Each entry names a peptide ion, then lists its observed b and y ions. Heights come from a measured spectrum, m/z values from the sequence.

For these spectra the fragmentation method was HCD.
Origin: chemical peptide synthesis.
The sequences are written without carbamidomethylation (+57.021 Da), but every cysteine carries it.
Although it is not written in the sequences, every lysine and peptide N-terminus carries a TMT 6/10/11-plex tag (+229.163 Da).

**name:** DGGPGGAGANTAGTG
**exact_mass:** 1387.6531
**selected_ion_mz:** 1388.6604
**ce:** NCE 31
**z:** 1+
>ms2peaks
> 345.197   71 [b1]
> 402.219   17 [b2]
> 459.240   51 [b3]
> 556.293   15 [b4]
> 591.273   2 [y7]
> 613.314   40 [b5]
> 648.295   5 [y8]
> 670.336   68 [b6]
> 741.373   100 [b7]
> 776.353   3 [y10]
> 798.394   61 [b8]
> 869.431   76 [b9]
> 930.428   42 [y12]
> 983.474   91 [b10]
> 987.449   11 [y13]
> 1044.470   16 [y14]
> 1084.522   65 [b11]
> 1155.559   67 [b12]
> 1212.581   33 [b13]
> 1313.628   25 [b14]

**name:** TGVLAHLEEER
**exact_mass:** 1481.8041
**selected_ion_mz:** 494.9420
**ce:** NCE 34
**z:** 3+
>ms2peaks
> 175.119   23 [y1]
> 304.162   38 [y2]
> 331.218   3 [b1]
> 388.239   13 [b2]
> 404.748   54 [b6++]
> 406.698   66 [y6++]
> 433.204   16 [y3]
> 442.217   11 [y7++]
> 461.290   10 [b7++]
> 487.308   71 [b3]
> 498.759   3 [y8++]
> 525.811   12 [b8++]
> 562.247   59 [y4]
> 576.804   2 [y10++]
> 590.332   10 [b9++]
> 600.392   68 [b4]
> 654.854   3 [b10++]
> 671.429   100 [b5]
> 675.331   84 [y5]
> 808.488   2 [b6]
> 812.390   19 [y6]
> 883.427   9 [y7]
> 996.511   2 [y8]

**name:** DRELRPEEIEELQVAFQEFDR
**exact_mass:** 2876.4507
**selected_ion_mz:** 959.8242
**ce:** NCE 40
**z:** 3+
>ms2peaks
> 175.119   100 [y1]
> 219.111   3 [y3++]
> 290.146   4 [y2]
> 345.197   25 [b1]
> 437.214   24 [y3]
> 450.267   12 [b5++]
> 501.298   8 [b2]
> 563.314   14 [b7++]
> 566.257   8 [y4]
> 627.836   18 [b8++]
> 630.341   8 [b3]
> 684.378   7 [b9++]
> 694.315   8 [y5]
> 743.425   8 [b4]
> 748.899   16 [b10++]
> 813.420   35 [b11++]
> 841.384   21 [y6]
> 869.962   24 [b12++]
> 912.421   38 [y7]
> 933.992   44 [b13++]
> 983.526   12 [b14++]
> 1011.489   30 [y8]
> 1019.044   14 [b15++]
> 1124.566   17 [y18++]
> 1139.548   17 [y9]
> 1189.087   5 [y19++]
> 1252.632   22 [y10]
> 1381.675   15 [y11]
> 1623.801   5 [y13]

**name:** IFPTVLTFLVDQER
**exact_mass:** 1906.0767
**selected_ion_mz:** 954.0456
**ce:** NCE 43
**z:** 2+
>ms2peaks
> 175.119   39 [y1]
> 304.162   5 [y2]
> 343.254   100 [b1]
> 432.220   60 [y3]
> 490.323   28 [b2]
> 547.247   4 [y4]
> 587.375   2 [b3]
> 646.315   4 [y5]
> 688.423   12 [b4]
> 759.400   3 [y6]
> 787.492   12 [b5]
> 900.576   4 [b6]
> 906.468   4 [y7]
> 1001.623   2 [b7]
> 1007.516   4 [y8]
> 1120.600   3 [y9]
> 1219.668   1 [y10]
> 1417.769   6 [y12]
> 1564.837   3 [y13]

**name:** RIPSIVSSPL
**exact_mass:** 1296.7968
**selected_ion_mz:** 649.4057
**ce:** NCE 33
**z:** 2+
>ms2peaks
> 229.155   100 [y2]
> 316.187   12 [y3]
> 386.271   4 [b1]
> 398.766   5 [b5++]
> 403.219   1 [y4]
> 448.300   12 [b6++]
> 491.816   17 [b7++]
> 499.355   3 [b2]
> 535.332   38 [b8++]
> 583.858   4 [b9++]
> 796.524   3 [b5]
> 895.593   5 [b6]
> 982.625   5 [b7]
> 1069.657   14 [b8]

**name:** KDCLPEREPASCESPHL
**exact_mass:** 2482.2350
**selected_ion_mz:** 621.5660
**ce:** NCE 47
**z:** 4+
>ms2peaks
> 132.102   4 [y1]
> 269.161   39 [y2]
> 294.218   13 [b1++]
> 351.731   100 [b2++]
> 366.214   6 [y3]
> 431.746   43 [b3++]
> 453.260   14 [b7+++]
> 488.289   26 [b4++]
> 496.274   18 [b8+++]
> 528.625   9 [b9+++]
> 536.815   4 [b5++]
> 552.304   19 [b10+++]
> 581.315   19 [b11+++]
> 587.428   6 [b1]
> 601.336   16 [b6++]
> 634.659   10 [b12+++]
> 677.673   4 [b13+++]
> 679.387   4 [b7++]
> 702.455   11 [b2]
> 743.908   5 [b8++]
> 827.953   7 [b10++]
> 862.486   7 [b3]
> 871.469   6 [b11++]
> 975.570   3 [b4]

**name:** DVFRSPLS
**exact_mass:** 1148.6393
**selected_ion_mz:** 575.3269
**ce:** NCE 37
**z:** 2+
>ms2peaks
> 316.187   12 [y3]
> 345.197   64 [b1]
> 374.221   37 [b4++]
> 403.219   7 [y4]
> 417.737   18 [b5++]
> 444.266   49 [b2]
> 522.806   11 [b7++]
> 559.320   12 [y5]
> 591.334   51 [b3]
> 706.388   33 [y6]
> 805.457   100 [y7]